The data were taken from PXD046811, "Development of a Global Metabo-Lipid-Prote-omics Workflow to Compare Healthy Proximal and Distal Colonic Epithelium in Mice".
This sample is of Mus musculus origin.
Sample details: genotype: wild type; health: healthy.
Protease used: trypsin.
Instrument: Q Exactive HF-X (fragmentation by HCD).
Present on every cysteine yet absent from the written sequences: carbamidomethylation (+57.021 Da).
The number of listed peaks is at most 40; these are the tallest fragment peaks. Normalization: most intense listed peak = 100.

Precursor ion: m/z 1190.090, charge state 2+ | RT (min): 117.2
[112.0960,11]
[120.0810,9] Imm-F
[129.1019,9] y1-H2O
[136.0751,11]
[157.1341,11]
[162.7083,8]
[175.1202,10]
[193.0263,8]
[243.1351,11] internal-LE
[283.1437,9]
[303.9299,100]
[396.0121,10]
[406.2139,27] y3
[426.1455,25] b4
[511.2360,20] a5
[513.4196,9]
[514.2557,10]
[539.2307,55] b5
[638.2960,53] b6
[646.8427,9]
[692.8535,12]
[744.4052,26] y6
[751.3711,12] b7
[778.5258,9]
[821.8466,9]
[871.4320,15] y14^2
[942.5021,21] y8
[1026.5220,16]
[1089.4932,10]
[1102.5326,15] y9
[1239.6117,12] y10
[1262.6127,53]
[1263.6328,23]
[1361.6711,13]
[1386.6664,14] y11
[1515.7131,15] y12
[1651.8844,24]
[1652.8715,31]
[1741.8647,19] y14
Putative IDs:
- CAN(-nh3)PLVLLEFHCPTPQICVK 0.70